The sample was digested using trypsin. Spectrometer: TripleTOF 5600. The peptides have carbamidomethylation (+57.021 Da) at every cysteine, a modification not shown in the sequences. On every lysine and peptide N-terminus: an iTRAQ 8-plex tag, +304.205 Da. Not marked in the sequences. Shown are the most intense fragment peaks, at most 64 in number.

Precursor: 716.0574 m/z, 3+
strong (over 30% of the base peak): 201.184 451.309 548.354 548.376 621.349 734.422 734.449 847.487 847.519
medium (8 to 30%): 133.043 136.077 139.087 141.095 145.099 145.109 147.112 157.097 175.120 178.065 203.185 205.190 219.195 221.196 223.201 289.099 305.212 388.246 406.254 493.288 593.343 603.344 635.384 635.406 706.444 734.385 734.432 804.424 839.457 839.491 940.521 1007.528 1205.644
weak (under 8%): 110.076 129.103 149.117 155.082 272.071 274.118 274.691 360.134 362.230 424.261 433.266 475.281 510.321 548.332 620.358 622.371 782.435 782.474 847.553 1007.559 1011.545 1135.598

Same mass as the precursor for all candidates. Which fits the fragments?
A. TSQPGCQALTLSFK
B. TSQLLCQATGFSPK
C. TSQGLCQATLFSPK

Choose B, TSQLLCQATGFSPK.

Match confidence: firm, 99%
Peak labels:
- imm. C(cam), 133.043
- y(2)²⁺, 274.691
- intact tag, 305.212
- internal CQA, 360.134
- b(1), 406.254
- b(2)-H2O, 475.281
- b(2), 493.288
- y(2), 548.376
- b(3)-H2O, 603.344
- b(3), 621.349
- y(3), 635.406
- a(4), 706.444
- b(4), 734.432
- y(4), 782.474
- y(5), 839.491
- b(5), 847.519
- b(6), 1007.559
- b(7), 1135.598